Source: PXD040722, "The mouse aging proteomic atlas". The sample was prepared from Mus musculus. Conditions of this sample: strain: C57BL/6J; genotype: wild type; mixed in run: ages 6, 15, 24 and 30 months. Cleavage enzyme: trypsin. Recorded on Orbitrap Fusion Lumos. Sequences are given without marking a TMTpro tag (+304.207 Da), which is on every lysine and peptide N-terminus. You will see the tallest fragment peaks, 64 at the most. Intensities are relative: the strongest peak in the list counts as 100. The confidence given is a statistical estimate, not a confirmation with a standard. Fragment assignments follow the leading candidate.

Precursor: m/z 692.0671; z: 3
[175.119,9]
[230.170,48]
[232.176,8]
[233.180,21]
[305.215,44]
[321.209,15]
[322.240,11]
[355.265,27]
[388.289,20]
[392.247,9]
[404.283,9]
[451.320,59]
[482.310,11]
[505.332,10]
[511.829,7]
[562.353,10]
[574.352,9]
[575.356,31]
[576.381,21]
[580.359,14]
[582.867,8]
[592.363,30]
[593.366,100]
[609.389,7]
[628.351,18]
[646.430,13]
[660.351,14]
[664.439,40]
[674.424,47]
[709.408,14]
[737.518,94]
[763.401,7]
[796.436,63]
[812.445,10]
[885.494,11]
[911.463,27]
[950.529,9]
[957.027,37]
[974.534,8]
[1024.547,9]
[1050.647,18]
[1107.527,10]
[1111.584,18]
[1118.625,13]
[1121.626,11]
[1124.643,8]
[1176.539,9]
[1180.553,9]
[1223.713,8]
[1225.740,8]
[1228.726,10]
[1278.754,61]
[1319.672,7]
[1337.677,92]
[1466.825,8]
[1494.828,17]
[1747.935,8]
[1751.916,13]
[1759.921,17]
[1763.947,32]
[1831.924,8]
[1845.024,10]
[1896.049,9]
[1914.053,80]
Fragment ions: 737.518 = b1+, 1337.677 = y9+, 796.436 = y4+, 1278.754 = b6+, 451.320 = y1+, 305.215 = tag ion, 911.463 = y5+, 1050.647 = b4+, 1111.584 = y7+, 1494.828 = b8+, 709.408 = y3+, 580.359 = y2+, 482.310 = b3++, 562.353 = y2-H2O+, 812.445 = b9++, 1024.547 = y6+, 1319.672 = y9-H2O+
Possible sequences:
1. KPESIDSEEK (0.99)
Elemental formula: C72[13C]21H155N15[15N]6O30; Calculated monoisotopic mass: 2073.1775 Da; Backbone bonds with an ion: 8 of 9; Residues the ladder does not order: P2-E3